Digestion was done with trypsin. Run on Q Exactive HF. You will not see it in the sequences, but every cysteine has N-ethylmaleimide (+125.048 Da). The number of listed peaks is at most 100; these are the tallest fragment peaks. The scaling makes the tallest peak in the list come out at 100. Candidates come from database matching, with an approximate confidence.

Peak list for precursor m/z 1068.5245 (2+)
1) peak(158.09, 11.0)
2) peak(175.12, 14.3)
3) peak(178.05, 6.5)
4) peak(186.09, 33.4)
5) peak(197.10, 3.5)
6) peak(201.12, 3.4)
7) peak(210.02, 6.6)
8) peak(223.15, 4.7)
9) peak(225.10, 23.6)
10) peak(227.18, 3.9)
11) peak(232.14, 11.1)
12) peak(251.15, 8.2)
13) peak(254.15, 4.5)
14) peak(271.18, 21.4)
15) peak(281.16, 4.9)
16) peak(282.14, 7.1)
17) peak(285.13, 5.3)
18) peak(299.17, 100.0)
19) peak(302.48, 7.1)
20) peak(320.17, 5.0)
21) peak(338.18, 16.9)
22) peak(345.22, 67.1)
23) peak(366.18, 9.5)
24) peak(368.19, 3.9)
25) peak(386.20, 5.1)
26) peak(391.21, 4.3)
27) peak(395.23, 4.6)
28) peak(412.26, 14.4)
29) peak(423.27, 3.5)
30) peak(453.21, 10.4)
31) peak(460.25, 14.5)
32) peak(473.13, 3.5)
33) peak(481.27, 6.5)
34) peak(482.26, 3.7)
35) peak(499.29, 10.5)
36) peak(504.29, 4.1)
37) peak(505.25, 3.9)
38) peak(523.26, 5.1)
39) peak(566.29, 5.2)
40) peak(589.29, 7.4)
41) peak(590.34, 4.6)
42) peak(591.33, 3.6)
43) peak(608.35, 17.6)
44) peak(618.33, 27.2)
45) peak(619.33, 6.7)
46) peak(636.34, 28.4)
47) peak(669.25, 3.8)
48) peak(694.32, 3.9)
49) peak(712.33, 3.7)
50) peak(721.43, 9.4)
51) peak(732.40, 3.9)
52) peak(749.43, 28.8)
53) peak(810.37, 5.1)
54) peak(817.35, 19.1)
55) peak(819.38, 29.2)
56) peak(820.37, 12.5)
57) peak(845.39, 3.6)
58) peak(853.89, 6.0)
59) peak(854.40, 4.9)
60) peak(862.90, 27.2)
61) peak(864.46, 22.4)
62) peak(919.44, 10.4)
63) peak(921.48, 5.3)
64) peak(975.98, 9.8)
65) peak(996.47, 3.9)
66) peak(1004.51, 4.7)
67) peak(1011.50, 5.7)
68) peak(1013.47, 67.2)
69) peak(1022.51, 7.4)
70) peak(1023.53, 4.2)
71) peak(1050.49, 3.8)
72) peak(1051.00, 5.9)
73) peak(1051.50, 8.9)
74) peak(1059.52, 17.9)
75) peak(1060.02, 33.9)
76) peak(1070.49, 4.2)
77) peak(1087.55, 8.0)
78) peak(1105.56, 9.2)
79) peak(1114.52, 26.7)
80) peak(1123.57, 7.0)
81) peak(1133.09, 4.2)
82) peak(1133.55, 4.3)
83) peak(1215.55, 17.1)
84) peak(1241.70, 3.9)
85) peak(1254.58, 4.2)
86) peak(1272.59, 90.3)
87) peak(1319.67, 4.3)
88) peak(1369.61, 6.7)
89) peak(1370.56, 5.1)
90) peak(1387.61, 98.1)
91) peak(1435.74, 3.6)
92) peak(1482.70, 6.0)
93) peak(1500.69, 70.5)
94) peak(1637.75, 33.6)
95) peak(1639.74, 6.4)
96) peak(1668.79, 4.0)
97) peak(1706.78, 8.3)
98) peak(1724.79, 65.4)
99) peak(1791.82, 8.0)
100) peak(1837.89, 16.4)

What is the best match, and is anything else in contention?
NALISHLDGTTPVCEDIGR
Match confidence: firm
Lower-ranked matches: none in contention

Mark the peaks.
a2 at 158.09; y1 at 175.12; b2 at 186.09; internal SH-CO at 197.10; internal IS at 201.12; internal HL-CO at 223.15; internal SH at 225.10; internal LI at 227.18; y2 at 232.14; internal HL at 251.15; a3 at 271.18; b3-H2O at 281.16; b3-NH3 at 282.14; b3 at 299.17; internal ISH-H2O at 320.17; internal ISH at 338.18; y3 at 345.22; internal HLD at 366.18; b4-NH3 at 395.23; b4 at 412.26; internal SHLD at 453.21; y4 at 460.25; internal CED at 473.13; b5-H2O at 481.27; b5-NH3 at 482.26; b5 at 499.29; y5 at 589.29; a6 at 608.35; b6-H2O at 618.33; b6-NH3 at 619.33; b6 at 636.34; internal PVCED at 669.25; y12 2+ at 694.32; a7 at 721.43; b7-NH3 at 732.40; b7 at 749.43; y14-H2O 2+ at 810.37; y6 at 817.35; y14 2+ at 819.38; y15-H2O 2+ at 853.89; y15 2+ at 862.90; b8 at 864.46; y16 2+ at 919.44; b9 at 921.48; y17 2+ at 975.98; b10-H2O at 1004.51; y18 2+ at 1011.50; y8 at 1013.47; b10 at 1022.51; parent-H2O 2+ at 1059.52; parent-NH3 2+ at 1060.02; b11-H2O at 1105.56; y9 at 1114.52; b11 at 1123.57; y10 at 1215.55; y11-H2O at 1254.58; y11 at 1272.59; y12-H2O at 1369.61; y12 at 1387.61; y13-H2O at 1482.70; y13 at 1500.69; y14 at 1637.75; y15-H2O at 1706.78; y15 at 1724.79; b16 at 1791.82